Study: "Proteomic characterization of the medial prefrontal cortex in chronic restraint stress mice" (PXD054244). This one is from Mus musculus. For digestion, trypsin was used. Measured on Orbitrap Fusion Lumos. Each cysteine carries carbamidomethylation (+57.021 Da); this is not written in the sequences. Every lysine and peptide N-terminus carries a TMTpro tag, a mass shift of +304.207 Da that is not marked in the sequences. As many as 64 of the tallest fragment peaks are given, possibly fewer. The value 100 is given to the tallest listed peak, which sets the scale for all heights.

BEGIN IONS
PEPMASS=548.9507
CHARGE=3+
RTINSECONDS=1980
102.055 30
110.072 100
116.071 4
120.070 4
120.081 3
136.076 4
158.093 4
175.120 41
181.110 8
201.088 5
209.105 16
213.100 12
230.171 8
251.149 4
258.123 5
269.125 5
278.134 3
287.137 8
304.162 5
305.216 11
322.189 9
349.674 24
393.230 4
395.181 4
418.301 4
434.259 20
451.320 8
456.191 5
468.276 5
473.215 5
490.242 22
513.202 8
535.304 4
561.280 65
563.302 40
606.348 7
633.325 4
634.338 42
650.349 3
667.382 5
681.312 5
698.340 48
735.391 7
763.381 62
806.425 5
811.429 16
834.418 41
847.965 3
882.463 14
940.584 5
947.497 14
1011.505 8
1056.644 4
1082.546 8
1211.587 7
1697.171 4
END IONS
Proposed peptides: {"EEAEALHAWER": 0.99}
Modifications: only the fixed ones; Calculated mass: 1643.8228 Da; Error: +4.5 ppm; Explained intensity: 86%; Bonds covered: 10 of 10; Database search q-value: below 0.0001; From protein: Microtubule-associated protein 1A (Map1a, Q9QYR6); Position in protein: 2358-2368; Protein's organism: Mus musculus
Fragment annotation: 110.072: imm H, 561.280: y4, 763.381: b4, 698.340: y5, 634.338: b3, 175.120: y1, 834.418: b5, 563.302: b2, 102.055: imm E, 349.674: y5²⁺, 490.242: y3, 434.259: b1, 811.429: y6, 209.105: internal HA, 947.497: b6, 882.463: y7, 305.216: whole tag, 322.189: internal ALH, 181.110: internal HA-CO, 1082.546: y9, 1011.505: y8, 287.137: y2-NH3, 735.391: a4, 606.348: a3, 1211.587: y10, 258.123: internal AW, 201.088: internal EA, 304.162: y2, 681.312: y5-NH3, 806.425: a5, 473.215: y3-NH3, 251.149: internal LH, 535.304: a2, 158.093: y1-NH3